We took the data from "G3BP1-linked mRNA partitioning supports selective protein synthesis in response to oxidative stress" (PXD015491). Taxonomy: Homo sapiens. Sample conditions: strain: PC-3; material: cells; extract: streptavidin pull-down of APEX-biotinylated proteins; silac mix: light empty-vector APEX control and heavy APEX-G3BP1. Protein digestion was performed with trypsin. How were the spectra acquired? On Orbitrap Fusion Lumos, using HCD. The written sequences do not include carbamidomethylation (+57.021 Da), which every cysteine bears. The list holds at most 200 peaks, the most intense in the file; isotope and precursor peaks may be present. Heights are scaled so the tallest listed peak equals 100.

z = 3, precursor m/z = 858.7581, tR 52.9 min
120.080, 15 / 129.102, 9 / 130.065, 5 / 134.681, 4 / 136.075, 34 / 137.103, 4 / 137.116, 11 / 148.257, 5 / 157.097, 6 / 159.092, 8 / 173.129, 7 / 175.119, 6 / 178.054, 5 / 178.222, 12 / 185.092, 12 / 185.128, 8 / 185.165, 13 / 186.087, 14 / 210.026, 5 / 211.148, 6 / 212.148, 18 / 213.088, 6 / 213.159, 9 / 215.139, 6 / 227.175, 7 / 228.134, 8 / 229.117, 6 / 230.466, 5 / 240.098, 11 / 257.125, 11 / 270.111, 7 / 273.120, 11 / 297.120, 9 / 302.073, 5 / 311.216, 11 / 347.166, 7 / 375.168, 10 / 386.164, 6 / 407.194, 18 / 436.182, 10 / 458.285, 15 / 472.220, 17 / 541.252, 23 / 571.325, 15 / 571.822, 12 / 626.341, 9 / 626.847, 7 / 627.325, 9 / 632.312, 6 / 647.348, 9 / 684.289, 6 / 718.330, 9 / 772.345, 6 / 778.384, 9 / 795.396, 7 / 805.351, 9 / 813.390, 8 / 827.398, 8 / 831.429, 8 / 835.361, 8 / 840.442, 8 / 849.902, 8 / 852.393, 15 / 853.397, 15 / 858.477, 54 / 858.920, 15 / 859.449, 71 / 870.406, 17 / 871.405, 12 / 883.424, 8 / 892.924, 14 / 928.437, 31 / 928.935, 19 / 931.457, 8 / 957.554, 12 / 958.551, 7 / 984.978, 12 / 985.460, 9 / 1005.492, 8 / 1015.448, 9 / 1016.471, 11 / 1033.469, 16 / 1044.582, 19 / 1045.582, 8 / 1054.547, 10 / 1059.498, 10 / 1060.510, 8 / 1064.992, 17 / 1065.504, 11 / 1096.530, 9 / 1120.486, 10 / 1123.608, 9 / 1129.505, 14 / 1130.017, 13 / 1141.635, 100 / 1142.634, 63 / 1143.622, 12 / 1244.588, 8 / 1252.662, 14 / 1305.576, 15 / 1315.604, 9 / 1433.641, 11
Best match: YGGPPPDSVYSGQQPSVGTEIFVGK(+8) (confidence 0.99)
Modifications: a heavy SILAC label on K25 | Elemental formula: C110[13C]6H172N26[15N]2O38 | Mass error: -0.2 ppm | Matched intensity: 43% | Bonds covered: 13 of 24 | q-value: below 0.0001 | From protein: Heterogeneous nuclear ribonucleoprotein Q (SYNCRIP, O60506) | Residues: 144-168
Fragment annotation:
* 212.148 = y_2
* 311.216 = y_3
* 458.285 = y_4
* 957.554 = y_9
* 1044.582 = y_10
* 1141.635 = y_11
* 571.325 = y_11 2+
* 375.168 = b_4
* 472.220 = b_5
* 684.289 = b_7
* 870.406 = b_9
* 1033.469 = b_10
* 1120.486 = b_11
* 1305.576 = b_13
* 1433.641 = b_14
* 137.116 = y_1-H2O
* 1123.608 = y_11-H2O
* 1252.662 = y_12-NH3
* 626.341 = y_12-H2O 2+
* 852.393 = b_9-H2O
* 1015.448 = b_10-H2O
* 273.120 = int SGQ
* 407.194 = int PPPD
* 436.182 = int YSGQ
* 120.080 = F immonium
* 136.075 = Y immonium
* 571.822 = y_11 2+ isotope
* 626.847 = y_12-H2O 2+ isotope
* 853.397 = b_9-H2O isotope
* 871.405 = b_9 isotope
* 958.551 = y_9 isotope
* 1045.582 = y_10 isotope
* 1142.634 = y_11 isotope